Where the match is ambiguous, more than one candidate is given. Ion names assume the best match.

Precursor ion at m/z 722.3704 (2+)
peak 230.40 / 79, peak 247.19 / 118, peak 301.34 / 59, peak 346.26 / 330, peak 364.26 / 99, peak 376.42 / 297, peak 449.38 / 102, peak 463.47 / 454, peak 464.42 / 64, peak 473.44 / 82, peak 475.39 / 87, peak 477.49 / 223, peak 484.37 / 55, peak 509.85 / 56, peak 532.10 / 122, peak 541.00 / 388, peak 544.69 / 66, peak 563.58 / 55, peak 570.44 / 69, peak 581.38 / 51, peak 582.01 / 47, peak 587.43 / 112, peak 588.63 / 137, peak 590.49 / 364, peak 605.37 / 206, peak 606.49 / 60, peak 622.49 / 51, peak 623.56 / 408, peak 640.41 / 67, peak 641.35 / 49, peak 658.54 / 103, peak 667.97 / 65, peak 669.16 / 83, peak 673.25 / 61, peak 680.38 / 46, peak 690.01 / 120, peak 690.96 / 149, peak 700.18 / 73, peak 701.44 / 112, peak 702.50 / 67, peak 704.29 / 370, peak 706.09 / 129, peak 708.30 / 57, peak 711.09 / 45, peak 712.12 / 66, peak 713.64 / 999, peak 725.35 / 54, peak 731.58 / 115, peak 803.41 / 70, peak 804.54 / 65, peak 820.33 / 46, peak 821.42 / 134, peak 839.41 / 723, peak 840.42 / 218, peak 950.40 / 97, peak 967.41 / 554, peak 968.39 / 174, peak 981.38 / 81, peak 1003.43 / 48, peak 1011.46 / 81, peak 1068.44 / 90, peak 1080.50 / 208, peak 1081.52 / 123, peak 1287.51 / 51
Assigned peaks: b2-H2O (247.19), b3-H2O (346.26), b3 (364.26), y1 (376.42), a4 (449.38), y2 (463.47), y2 isotope (464.42), y6-H2O++ (475.39), b4 (477.49), y6++ (484.37), y7++ (541.00), b5-H2O (587.43), y8++ (590.49), b5 (605.37), y3 (623.56), precursor-H2O++ (713.64), b7-H2O (803.41), b7 (821.42), y5 (839.41), y5 isotope (840.42), y6-NH3 (950.40), y6 (967.41), y6 isotope (968.39), b8 (981.38), b9 (1068.44), y7 (1080.50), y7 isotope (1081.52)
Ranking:
1. YTVLQDTC(+57.02)SK(+229.16)	99%
PTMs: carbamidomethylation on C8 and a TMT 6/10/11-plex tag on K10
Formula: C59[13C]4H103N14[15N]O21S
Theoretical neutral mass: 1442.7278 Da
Precursor error: -1.1 ppm
Protein's organism: Mus musculus

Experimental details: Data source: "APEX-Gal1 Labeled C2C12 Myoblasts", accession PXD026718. The sample material stems from Mus musculus. Conditions of this sample: strain: C2C12; material: myoblast cells; treatment: APEX-galectin-1 proximity labeling; extract: streptavidin enrichment of biotinylated proteins. Protein digestion was performed with trypsin. Instrument: Orbitrap Fusion (fragmentation by CID). Fragment tolerance: 0.5 m/z.